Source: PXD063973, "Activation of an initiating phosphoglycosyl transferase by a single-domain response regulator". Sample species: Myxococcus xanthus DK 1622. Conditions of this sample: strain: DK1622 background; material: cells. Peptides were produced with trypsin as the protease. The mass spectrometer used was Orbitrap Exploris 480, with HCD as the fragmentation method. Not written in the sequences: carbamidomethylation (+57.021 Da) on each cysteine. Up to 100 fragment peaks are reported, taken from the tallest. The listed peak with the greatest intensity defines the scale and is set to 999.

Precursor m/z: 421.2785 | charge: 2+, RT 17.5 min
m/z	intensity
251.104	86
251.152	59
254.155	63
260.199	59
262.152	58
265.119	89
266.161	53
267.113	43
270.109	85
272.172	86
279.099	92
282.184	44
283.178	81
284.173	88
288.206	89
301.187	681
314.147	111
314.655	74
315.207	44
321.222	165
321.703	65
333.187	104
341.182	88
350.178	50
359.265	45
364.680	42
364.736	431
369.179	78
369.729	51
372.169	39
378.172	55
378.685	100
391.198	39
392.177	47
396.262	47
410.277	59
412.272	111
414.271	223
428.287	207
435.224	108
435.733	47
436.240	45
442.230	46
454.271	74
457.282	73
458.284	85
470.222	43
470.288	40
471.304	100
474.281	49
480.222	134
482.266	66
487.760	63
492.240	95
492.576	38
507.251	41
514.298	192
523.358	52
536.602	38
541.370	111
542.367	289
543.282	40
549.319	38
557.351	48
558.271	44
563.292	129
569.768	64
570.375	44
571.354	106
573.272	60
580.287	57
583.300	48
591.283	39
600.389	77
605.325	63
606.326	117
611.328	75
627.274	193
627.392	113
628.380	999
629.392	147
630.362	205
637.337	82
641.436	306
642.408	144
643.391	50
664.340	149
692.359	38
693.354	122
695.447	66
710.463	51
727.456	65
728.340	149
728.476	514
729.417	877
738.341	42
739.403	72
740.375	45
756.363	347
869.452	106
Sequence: LSVKLPGK, 99%
Chemical formula: C39H72N10O10
Theoretical neutral mass: 840.5433 Da
Precursor mass error: -1.0 ppm
Bonds covered: 6 of 7
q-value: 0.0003
Measured neutral mass: 840.542 Da
Order not fixed by the main ion series: P6-G7
Assignments:
301.187  y3
728.476  y7
364.736  y7^2
641.436  y6
542.367  y5
414.271  y4
428.287  b4
321.222  y6^2
412.272  p-18^2
541.370  b5
283.178  y3-18
695.447  b7
410.277  b4-18
523.358  b5-18
710.463  y7-18
396.262  y4-18
282.184  b3-18